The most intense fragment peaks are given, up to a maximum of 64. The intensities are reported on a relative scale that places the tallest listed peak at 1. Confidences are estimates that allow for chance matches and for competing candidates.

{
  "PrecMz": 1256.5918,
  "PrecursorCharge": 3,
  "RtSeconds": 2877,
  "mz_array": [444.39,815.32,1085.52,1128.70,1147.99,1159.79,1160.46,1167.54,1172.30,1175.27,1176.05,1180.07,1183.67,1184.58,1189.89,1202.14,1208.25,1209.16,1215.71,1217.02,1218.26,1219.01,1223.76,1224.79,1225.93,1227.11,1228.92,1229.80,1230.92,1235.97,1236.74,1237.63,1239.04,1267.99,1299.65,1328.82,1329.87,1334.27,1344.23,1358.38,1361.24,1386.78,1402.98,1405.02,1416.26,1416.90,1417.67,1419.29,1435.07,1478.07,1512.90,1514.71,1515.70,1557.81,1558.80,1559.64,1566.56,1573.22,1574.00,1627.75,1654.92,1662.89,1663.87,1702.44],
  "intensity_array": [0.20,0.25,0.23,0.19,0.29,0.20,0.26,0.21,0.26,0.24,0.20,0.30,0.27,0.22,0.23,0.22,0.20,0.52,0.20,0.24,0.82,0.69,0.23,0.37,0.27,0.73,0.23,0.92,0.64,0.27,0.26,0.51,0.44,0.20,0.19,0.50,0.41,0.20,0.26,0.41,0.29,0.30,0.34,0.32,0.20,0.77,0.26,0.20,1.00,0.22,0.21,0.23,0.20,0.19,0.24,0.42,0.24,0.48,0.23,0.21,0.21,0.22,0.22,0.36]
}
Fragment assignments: 444.39 y4; 815.32 b8; 1085.52 b11; 1183.67 y11; 1184.58 y11 isotope; 1229.80 b13; 1230.92 b13 isotope; 1235.97 b24++; 1299.65 b14-NH3; 1512.90 y29++; 1514.71 y14; 1515.70 y14 isotope; 1557.81 b16; 1627.75 y15; 1662.89 b32++; 1702.44 b33-H2O++
Ranking:
#1 SDRQDAAAGNVSGSQLQNNLNLESDSTSETSFPLSK | 0.90
Calculated monoisotopic mass: 3766.7518 Da
Error: +0.5 ppm
Share of listed intensity explained: 23%
Backbone bonds with an ion: 10 of 35
Species: Mus musculus
Precursor neutral mass: 3766.754 Da
Cleavage: one end was not made by the enzyme
Residues whose order the peaks leave open: S1-A7, G9-V11, S12-G13, S14-L16, Q17-N21, E23-S24, S26-F32, P33-K36

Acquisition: Sample species: Mus musculus. Purity check of recombinant His-tagged mouse ISM1 (isthmin 1) protein by LC-MS, counting spectra and unique peptides. A single run of the purified protein. Sample conditions: material: purified recombinant protein (ISM1-His); genotype: recombinant His-tagged Ism1; method: LC-MS, 6220 time-of-flight. Proteins were cut into peptides with trypsin. The data were collected using CID fragmentation. Low-resolution MS/MS; allow 0.5 m/z on fragment masses.